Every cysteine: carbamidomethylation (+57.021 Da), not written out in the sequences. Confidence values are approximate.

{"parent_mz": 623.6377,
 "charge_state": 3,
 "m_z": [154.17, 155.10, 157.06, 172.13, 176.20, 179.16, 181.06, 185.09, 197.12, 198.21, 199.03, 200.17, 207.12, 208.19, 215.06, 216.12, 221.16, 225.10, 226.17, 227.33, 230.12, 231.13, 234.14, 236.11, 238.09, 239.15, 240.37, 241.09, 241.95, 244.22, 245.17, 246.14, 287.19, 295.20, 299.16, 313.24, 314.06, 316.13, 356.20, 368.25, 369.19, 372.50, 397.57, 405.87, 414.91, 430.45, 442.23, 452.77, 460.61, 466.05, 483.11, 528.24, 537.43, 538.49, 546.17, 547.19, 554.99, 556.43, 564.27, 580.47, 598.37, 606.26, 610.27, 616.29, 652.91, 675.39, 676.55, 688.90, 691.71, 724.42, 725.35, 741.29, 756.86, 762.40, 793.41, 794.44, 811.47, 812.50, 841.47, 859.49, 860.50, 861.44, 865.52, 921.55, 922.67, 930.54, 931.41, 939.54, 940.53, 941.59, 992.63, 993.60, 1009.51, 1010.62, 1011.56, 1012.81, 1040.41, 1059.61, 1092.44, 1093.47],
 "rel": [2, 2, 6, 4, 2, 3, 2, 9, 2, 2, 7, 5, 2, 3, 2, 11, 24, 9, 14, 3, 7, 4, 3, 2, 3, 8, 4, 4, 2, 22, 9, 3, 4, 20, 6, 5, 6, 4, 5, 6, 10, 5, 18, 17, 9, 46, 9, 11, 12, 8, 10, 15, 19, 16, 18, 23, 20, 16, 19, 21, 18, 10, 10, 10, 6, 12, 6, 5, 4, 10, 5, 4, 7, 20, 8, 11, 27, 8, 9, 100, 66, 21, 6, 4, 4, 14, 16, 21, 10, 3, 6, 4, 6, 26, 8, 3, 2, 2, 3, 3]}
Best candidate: KPPTAN(deam)NSQAPSTNSEPK [90%]; or KPPTANN(deam)SQAPSTNSEPK [5%]
PTMs: deamidation on N6 | Chemical formula: C77H125N23O31 | Calculated monoisotopic mass: 1867.8912 Da | Share of listed intensity explained: 46% | Protein match: Serine/threonine-protein kinase tousled-like 1 (TLK1, Q9UKI8) | Residues: 350-367 | Measured neutral mass: 1867.891 Da | Residues whose order the peaks leave open: K1-P2, P3-N6, T13-E16, P17-K18
Marked peaks (top candidate): y2 = 244.22; y6 = 675.39; y7 = 762.40; y8 = 859.49; y8^2+ = 430.45; y9 = 930.54; y9^2+ = 466.05; b2 = 226.17; b6 = 610.27; b7 = 724.42; b8 = 811.47; b9 = 939.54; b10 = 1010.62; y3-NH3 = 356.20; y8-H2O = 841.47; b2-H2O = 208.19; b8-H2O = 793.41; b8-NH3 = 794.44; b9-H2O = 921.55; a3 = 295.20; y6 M+1 = 676.55; b7 M+1 = 725.35; b8 M+1 = 812.50; y8 M+1 = 860.50; b9 M+1 = 940.53; b10 M+1 = 1011.56

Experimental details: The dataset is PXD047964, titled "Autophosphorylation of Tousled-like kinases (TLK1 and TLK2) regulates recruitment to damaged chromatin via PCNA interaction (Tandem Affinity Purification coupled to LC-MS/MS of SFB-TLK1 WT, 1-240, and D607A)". The sample originates from Homo sapiens. Recorded for this sample: strain: HEK293T; material: cells; treatment: tandem affinity purification with SFB-TLK1 bait; extract: streptavidin and S-protein affinity purified complexes. Digestion protease: trypsin. The experiment used Orbitrap Fusion Lumos as its mass spectrometer. Fragment masses are of low resolution, good to about 0.5 m/z.